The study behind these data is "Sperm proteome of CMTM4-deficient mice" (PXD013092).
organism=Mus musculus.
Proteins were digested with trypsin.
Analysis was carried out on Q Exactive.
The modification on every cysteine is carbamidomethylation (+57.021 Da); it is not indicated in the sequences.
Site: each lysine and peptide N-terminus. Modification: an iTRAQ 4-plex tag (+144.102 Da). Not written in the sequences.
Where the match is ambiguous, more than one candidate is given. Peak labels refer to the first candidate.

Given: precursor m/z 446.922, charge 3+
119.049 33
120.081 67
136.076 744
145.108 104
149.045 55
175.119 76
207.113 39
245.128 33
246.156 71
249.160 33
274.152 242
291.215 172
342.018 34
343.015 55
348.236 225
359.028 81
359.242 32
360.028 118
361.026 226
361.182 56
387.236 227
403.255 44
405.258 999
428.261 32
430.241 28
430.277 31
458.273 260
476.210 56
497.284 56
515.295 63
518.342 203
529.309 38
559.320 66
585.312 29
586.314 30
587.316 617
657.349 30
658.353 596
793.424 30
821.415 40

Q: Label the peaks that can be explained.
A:
  291.215 y1
  348.236 y2
  405.258 y3
  518.342 y4
  274.152 b1
  387.236 b2
  458.273 b3
  587.316 b4
  658.353 b5
  821.415 b6
  246.156 a1
  359.242 a2
  430.277 a3
  559.320 a4
  793.424 a6
  136.076 imm Y
  145.108 whole tag

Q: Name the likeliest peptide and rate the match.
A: EIAEAYLGGK
Confidence: 0.99

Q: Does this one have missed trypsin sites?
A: There are none.

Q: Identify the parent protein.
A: Heat shock-related 70 kDa protein 2 (Hspa2, P17156), residues 130 to 139 (other genes whose proteins hold it: 1).

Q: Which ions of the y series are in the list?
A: y1, y2, y3 and y4.